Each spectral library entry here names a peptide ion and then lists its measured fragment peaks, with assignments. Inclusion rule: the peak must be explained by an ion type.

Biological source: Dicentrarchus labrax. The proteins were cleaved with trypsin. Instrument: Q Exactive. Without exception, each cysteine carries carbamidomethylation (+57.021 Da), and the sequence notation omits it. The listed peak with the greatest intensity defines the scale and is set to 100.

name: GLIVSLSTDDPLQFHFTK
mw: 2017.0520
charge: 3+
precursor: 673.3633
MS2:
[143.118]=100 "a2"
[147.113]=30 "y1"
[171.112]=50 "b2"
[248.160]=13 "y2"
[282.182]=23 "int(IVS-H2O)"
[284.196]=89 "b3"
[288.154]=15 "int(SLS)"
[300.191]=12 "int(IVS)"
[332.108]=13 "int(TDD)"
[339.202]=21 "int(PLQ)"
[383.265]=14 "b4"
[395.228]=22 "y3"
[419.140]=16 "int(STDD)"
[509.280]=21 "y8++"
[532.286]=36 "y4"
[623.329]=12 "int(PLQFH)"
[679.354]=33 "y5"
[718.344]=20 "y12++"
[770.395]=11 "int(PLQFHF)"
[807.417]=18 "y6"
[818.398]=15 "y14++"
[1017.551]=89 "y8"
[1132.577]=20 "y9"
[1247.601]=17 "y10"
[1348.653]=21 "y11"
[1349.655]=23 "y11 13C"
[1435.685]=29 "y12"
//
Reliability: strong

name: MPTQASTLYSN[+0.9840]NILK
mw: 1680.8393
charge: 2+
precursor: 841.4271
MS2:
[129.102]=62 "y1-H2O"
[130.086]=45 "y1-NH3"
[136.076]=49 "imm Y"
[147.113]=84 "y1"
[201.106]=41 "a2"
[229.100]=25 "b2"
[260.197]=49 "y2"
[327.166]=38 "int(PTQ)"
[330.149]=37 "b3"
[341.218]=25 "int(NIL)"
[398.203]=36 "int(PTQA)"
[458.207]=29 "b4"
[487.325]=100 "y4"
[602.351]=35 "y5"
[689.382]=72 "y6"
[835.416]=82 "y7-NH3"
[852.446]=81 "y7"
[965.528]=44 "y8"
[1066.578]=33 "y9"
[1153.614]=83 "y10"
[1224.648]=66 "y11"
[1453.755]=30 "y13"
[1454.749]=31 "y13 13C"
//
Reliability: strong